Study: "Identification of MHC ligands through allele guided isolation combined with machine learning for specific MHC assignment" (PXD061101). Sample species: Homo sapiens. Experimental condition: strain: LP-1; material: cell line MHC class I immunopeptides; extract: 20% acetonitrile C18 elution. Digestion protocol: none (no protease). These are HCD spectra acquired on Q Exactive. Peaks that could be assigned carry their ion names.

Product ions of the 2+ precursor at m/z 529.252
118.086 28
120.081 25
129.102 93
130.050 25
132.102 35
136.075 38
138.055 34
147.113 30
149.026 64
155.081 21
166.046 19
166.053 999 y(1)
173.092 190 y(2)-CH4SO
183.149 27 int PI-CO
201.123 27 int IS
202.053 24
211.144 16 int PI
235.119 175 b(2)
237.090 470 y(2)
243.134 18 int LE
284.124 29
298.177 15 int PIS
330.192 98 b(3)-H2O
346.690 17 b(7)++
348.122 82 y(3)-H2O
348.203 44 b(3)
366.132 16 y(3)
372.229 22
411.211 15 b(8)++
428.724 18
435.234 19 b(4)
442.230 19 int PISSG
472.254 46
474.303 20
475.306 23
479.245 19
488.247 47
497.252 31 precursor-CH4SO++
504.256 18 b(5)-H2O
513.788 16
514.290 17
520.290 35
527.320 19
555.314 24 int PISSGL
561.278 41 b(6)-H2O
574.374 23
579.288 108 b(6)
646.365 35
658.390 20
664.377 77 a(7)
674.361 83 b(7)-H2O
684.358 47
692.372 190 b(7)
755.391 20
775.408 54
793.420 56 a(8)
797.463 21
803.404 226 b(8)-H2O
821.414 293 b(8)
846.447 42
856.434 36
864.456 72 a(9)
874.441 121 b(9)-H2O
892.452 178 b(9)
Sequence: HPISSGLEAM[Oxidation]
Assignment confidence: firm
Other possibilities: -
Chemical formula: C44H72N12O16S | Calculated monoisotopic mass: 1056.4910 Da | Cleavages seen: 7 of 9 | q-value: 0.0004 | Protein's organism: Homo sapiens | Order not shown by the fragments: H1-P2, S5-G6